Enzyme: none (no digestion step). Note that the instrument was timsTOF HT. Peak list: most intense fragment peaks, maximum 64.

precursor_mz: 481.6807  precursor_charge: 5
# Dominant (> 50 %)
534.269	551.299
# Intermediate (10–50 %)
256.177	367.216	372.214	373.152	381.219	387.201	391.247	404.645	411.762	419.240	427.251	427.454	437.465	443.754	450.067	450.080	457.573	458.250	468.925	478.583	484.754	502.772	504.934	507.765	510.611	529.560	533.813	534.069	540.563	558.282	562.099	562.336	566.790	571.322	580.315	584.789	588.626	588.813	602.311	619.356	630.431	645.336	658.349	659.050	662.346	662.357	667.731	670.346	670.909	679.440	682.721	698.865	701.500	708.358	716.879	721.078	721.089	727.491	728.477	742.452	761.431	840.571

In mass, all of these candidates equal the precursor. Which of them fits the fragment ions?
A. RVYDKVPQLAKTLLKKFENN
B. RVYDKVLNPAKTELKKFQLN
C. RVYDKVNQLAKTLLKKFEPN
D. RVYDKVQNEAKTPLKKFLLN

RVYDKVQNEAKTPLKKFLLN (D). Matching the b and y ions to the spectrum gives 7 for A, 6 for B, 6 for C and 11 for D.

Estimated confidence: 99%
Ion assignments: b2 at 256.177, b3 at 419.240, b4 at 534.269, b5 at 662.357, b6 at 761.431, b6^2 at 381.219, b9^2 at 566.790, b10^2 at 602.311, b12^2 at 716.879, b13^3 at 510.611, b17^3 at 682.721, b5-NH3 at 645.336, b6-H2O^2 at 372.214, b9-NH3^2 at 558.282, a3 at 391.247, int PLKKFL at 727.491